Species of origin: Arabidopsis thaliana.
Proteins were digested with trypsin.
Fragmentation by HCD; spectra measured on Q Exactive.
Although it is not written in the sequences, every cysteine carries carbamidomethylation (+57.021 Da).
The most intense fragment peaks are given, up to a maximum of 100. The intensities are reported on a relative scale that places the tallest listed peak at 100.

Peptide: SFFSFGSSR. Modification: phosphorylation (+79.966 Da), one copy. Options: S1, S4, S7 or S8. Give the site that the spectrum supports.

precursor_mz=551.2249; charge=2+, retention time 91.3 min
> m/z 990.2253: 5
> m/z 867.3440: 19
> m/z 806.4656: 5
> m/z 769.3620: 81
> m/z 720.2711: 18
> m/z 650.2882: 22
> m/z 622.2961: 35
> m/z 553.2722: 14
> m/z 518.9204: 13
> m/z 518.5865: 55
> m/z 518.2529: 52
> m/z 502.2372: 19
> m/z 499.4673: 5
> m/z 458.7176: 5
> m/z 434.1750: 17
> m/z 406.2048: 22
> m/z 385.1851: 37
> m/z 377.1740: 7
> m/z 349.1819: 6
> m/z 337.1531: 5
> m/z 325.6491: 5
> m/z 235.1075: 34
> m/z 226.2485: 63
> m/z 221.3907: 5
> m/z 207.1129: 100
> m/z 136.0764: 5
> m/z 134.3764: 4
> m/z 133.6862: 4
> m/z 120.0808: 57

Ion(s) b2 at 235.1075, y6 at 720.2711 and y7 at 867.3440: match for S4, no match for S1. A fit to y3 at 349.1819, y4 at 406.2048 and y5 at 553.2722 is obtained with S4 and not with S7. Fits S4, not S8: y3 at 349.1819, y4 at 406.2048 and y5 at 553.2722. The peptide is SFFS(ph)FGSSR, with the modification on S4.

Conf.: very high
Marked peaks: imm. F (120.0808), a2 (207.1129), b2 (235.1075), y3 (349.1819), y7-H3PO4 2+ (385.1851), y4 (406.2048), y7 2+ (434.1750), y8-H3PO4 2+ (458.7176), prec-H3PO4 2+ (502.2372), y5 (553.2722), y6-H3PO4 (622.2961), y6 (720.2711), y7-H3PO4 (769.3620), y7 (867.3440)